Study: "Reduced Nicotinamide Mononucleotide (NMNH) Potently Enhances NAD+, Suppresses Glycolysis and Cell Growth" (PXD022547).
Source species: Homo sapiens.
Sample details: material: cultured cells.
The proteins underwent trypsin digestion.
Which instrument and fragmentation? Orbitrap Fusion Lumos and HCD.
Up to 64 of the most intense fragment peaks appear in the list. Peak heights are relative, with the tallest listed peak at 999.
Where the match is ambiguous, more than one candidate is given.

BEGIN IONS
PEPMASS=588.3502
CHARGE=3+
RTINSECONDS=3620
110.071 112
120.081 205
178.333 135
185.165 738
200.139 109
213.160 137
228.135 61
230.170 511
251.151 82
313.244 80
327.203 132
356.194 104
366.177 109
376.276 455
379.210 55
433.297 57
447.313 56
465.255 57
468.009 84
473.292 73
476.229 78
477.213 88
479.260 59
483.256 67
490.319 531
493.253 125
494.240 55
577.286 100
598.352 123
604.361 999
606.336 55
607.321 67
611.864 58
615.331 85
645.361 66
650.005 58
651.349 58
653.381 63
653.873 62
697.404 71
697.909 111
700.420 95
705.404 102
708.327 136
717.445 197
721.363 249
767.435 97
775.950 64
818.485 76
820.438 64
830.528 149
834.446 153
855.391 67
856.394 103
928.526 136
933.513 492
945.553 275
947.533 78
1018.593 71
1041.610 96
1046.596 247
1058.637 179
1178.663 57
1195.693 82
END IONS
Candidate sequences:
- LVNLQHLDLLNNK[TMT6plex] (0.99)
Chemical formula: C76[13C]4H136N21[15N]O22
Calculated mass: 1762.0304 Da
Error: -0.9 ppm
Share of listed intensity explained: 73%
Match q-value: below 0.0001
Precursor neutral mass: 1762.029 Da
Peak assignments:
imm(H): 110.071
a2: 185.165
int(NL-CO): 200.139
b2: 213.160
int(NL): 228.135
tag ion: 230.170
int(HL): 251.151
b3: 327.203
int(NLQ): 356.194
int(HLD): 366.177
y1: 376.276
int(LQH): 379.210
y2-NH3: 473.292
int(HLDL): 479.260
y2: 490.319
int(NLQH): 493.253
y8 2+: 598.352
y3: 604.361
y9-H2O 2+: 653.381
y9-NH3 2+: 653.873
y4-NH3: 700.420
b6: 705.404
y4: 717.445
y11-NH3 2+: 767.435
y11 2+: 775.950
b7: 818.485
y5: 830.528
y6-NH3: 928.526
b8: 933.513
y6: 945.553
y7-NH3: 1041.610
b9: 1046.596
y7: 1058.637
y8-NH3: 1178.663
y8: 1195.693